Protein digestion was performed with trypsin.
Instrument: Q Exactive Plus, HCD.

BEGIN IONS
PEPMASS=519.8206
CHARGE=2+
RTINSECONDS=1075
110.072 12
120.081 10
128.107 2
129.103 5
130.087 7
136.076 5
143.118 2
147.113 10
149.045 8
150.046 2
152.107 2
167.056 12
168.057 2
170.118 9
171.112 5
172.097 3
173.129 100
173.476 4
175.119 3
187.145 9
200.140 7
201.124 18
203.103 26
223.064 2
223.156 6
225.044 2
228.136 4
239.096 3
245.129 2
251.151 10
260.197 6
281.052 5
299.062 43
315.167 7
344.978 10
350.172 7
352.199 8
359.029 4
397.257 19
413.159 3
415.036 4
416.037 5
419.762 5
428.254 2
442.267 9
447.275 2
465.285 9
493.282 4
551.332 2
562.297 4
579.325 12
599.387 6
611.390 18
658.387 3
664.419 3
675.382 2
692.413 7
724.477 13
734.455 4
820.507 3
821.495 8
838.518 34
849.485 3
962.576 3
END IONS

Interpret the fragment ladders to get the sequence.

The 2+ precursor at m/z 519.8206 corresponds to a neutral mass of 1037.627 Da.

Stepping through the y ions from the C-terminus, beginning from water plus a proton (19.018):
y1 147.113: +128.095 = K
y2 260.197: +113.084 = L/I
y3 397.257: +137.060 = H
y? 611.390: +214.133 = possibly L/I + T (order not shown)
y? 724.477: +113.087 = L/I
y? 838.518: +114.041 = N
Delta (MH+ - last y): 200.12 = possibly L/I + S, or T + V (order not shown)

Starting from a proton (1.007), the b series reads from the N-terminus:
b2 201.124: +200.117 = possibly L/I + S, or T + V (order not shown)
b3 315.167: +114.043 = N
b4 428.254: +113.087 = L/I

Reading, N- to C-terminus: <gap 200.117>NL<gap 214.133>HLK (unresolved stretches are given as masses). Read L as L or I.

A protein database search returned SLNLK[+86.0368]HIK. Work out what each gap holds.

Gap 200.117 -> SL (200.116)
Gap 214.133 -> K[+86.0368] (214.132)
Calculated mass 1037.623 Da; observed 1037.627 Da.

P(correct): 90%
What each peak is: 147.113 [y(1)], 260.197 [y(2)], 397.257 [y(3)], 611.390 [y(4)], 724.477 [y(5)], 838.518 [y(6)], 419.762 [y(6)++], 201.124 [b(2)], 315.167 [b(3)], 428.254 [b(4)], 129.103 [y(1)-H2O], 130.087 [y(1)-NH3], 821.495 [y(6)-NH3], 173.129 [a(2)], 200.140 [int(LN-CO)], 223.156 [int(HI-CO)], 228.136 [int(LN)], 251.151 [int(HI)], 352.199 [int(K[+86.0368]H)], 442.267 [int(NLK[+86.0368])], 465.285 [int(LK[+86.0368]H)], 579.325 [int(NLK[+86.0368]H)], 110.072 [immonium H]